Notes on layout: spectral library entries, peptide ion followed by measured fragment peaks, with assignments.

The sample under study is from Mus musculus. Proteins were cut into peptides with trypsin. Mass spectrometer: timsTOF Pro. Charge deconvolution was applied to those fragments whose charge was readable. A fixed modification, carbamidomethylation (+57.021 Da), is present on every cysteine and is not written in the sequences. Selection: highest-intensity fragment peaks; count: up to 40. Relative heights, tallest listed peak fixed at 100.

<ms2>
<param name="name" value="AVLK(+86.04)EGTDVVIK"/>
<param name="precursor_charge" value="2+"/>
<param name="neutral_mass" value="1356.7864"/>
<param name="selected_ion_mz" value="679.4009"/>
<Mz>284.1972 328.2224 359.2637 427.2982 470.3390 498.3290 528.3050 573.3566 599.3736 601.2812 609.3611 613.2964 615.3566 617.3339 627.3712 661.3945 674.4050 681.3813 682.5442 682.6577 731.4301 857.5104 860.4734 882.4790 900.4700 901.4785 999.5441 1074.6033 1098.6042 1169.6765 1187.6912 1210.6791 1214.6624 1245.6267 1286.7556 1292.7770 1330.7025 1339.7832 1357.7908 1359.4243</Mz>
<relInt>3 2 2 1 2 12 1 2 2 3 1 1 1 12 8 1 4 100 2 1 25 1 44 1 1 2 3 39 2 3 65 3 3 2 4 4 5 5 89 1</relInt>
<ion>"b3" "LK(+86.04) internal" "y3" "" "" "b4" "" "y5" "a5" "" "b5-H2O" "" "" "" "b5" "" "y6" "" "" "" "y7" "" "y8" "" "b8" "" "b9" "y9" "b10" "y10-H2O" "y10" "" "" "" "y11" "" "" "" "prec" ""</ion>
</ms2>
Match confidence: 0.90

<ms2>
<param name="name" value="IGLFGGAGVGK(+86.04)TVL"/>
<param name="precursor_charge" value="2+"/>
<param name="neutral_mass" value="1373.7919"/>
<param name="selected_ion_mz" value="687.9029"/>
<Mz>231.1709 284.1959 355.1967 403.2739 431.2645 443.2688 454.2640 457.2847 488.2849 511.2876 530.2945 545.3063 550.8110 556.3556 603.3723 616.3459 655.3579 696.3705 744.4405 754.4260 772.4329 795.4337 829.4598 846.4869 889.5530 943.5253 945.5367 1015.5950 1043.5931 1100.6132 1108.6165 1126.6249 1144.6355 1198.7076 1200.6682 1225.6967 1243.7050 1339.7511 1356.7957 1374.7521</Mz>
<relInt>7 11 12 9 15 15 15 10 11 15 7 8 9 11 10 39 9 8 9 13 61 8 25 20 11 10 9 7 50 10 11 100 78 11 7 65 8 8 16 43</relInt>
<ion>"y2" "b3" "" "" "b4" "" "" "" "b5" "" "" "b6" "" "" "y5" "b7" "b8-H2O" "" "a9" "b9-H2O" "b9" "" "b10" "" "" "" "" "a11" "b11" "" "" "b12-H2O" "b12" "" "" "b13-H2O" "b13" "" "" ""</ion>
</ms2>
Match confidence: 0.90

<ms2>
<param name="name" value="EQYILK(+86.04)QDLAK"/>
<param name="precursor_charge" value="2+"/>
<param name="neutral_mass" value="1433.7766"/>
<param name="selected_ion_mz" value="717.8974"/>
<Mz>258.1096 308.1603 375.1725 377.1756 403.1625 446.2604 472.2303 488.2594 489.2491 499.2169 516.2460 534.2555 574.3203 629.3295 644.3730 646.3815 647.3361 665.3494 684.3824 697.4028 700.8812 708.8912 709.3784 713.7321 755.4363 771.4266 788.4515 861.4711 868.5123 879.4830 901.5358 989.5325 1014.6172 1016.6414 1177.6884 1217.6248 1225.7196 1434.7911 1436.7085 1437.8557</Mz>
<relInt>7 3 7 3 27 7 5 14 9 4 28 11 48 28 9 4 10 4 5 4 4 4 14 3 7 5 76 8 4 4 100 4 56 4 64 5 10 56 12 14</relInt>
<ion>"b2" "" "" "" "b3-H2O" "y4" "" "" "" "" "b4-H2O" "b4" "y5" "b5-H2O" "y10-H2O(2+)" "" "b5" "" "" "" "" "prec-H2O(2+)" "prec-NH3(2+)" "" "" "y6-NH3" "y6" "b6" "" "" "y7" "b7" "y8" "" "y9" "" "" "prec" "" ""</ion>
</ms2>
Match confidence: 0.90